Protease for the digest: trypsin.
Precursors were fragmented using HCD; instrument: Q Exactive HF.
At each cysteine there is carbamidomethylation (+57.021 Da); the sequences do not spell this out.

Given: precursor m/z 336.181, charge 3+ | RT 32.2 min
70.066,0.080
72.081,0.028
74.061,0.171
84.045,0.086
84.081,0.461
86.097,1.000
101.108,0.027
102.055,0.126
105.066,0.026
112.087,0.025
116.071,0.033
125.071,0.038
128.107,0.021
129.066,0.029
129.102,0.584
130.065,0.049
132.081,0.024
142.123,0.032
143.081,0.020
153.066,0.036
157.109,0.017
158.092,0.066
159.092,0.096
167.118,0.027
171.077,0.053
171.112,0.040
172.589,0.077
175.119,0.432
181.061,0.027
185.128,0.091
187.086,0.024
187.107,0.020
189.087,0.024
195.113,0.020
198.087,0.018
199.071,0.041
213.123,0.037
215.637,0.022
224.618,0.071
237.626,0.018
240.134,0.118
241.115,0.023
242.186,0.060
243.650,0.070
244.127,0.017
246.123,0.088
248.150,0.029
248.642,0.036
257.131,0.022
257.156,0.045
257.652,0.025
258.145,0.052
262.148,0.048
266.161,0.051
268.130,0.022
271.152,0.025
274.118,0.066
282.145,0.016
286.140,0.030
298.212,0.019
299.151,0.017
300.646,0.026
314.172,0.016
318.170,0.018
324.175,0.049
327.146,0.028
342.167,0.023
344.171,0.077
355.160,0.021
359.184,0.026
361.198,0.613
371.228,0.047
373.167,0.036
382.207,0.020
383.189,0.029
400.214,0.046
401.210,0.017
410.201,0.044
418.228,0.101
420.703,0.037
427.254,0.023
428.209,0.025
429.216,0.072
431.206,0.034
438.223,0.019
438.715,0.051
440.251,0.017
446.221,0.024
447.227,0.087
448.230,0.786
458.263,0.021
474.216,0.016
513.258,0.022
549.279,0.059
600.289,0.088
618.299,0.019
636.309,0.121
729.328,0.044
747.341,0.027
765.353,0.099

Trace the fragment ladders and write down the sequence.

The precursor has m/z 336.181 and charge 3+, which gives a neutral mass of 1005.521 Da.

y ladder from the C-terminus, baseline water + proton = 19.018:
y1 175.119: +156.101 = R
y2 361.198: +186.079 = W
y3 448.230: +87.032 = S
y4 549.279: +101.049 = T
y5 636.309: +87.030 = S
y6 765.353: +129.044 = E
What remains between the final y ion and the whole peptide (MH+)? 241.18 = a gap that could be K + L/I

b ions: N-terminus first, starting mass one proton (1.007):
b2 242.186: +241.179 = a gap that could be K + L/I
b3 371.228: +129.042 = E
b4 458.263: +87.035 = S

What the steps support is {241.179}ESTSWR; they leave the rest open.

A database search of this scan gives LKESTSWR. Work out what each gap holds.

241.179 Da is LK, whose residues add up to 241.179.
Total: 1005.524 Da calculated, 1005.521 Da from the precursor.

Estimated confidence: almost certain
Peaks accounted for:
L/I immonium 86.097
y3 448.230
y2 361.198
K-NH3 immonium 84.081
y1 175.119
T immonium 74.061
E immonium 102.055
y5 636.309
int KE-H2O 240.134
y6 765.353
W immonium 159.092
int SW-CO 246.123
y7^2 447.227
E-H2O immonium 84.045
y2-NH3 344.171
y2-NH3^2 172.589
y3^2 224.618
y1-NH3 158.092
int SW 274.118
b2 242.186
y4 549.279
int ST-H2O 171.077
int KE 258.145
y7-NH3^2 438.715
b3 371.228
y3-NH3 431.206
K immonium 101.108
y6-H2O 747.341
R-NH3 immonium 112.087
b5-H2O^2 271.152
int KEST 446.221
int ST 189.087
b4 458.263
y7-H2O^2 438.223
y5-H2O 618.299
y1-H2O 157.109
b4-H2O 440.251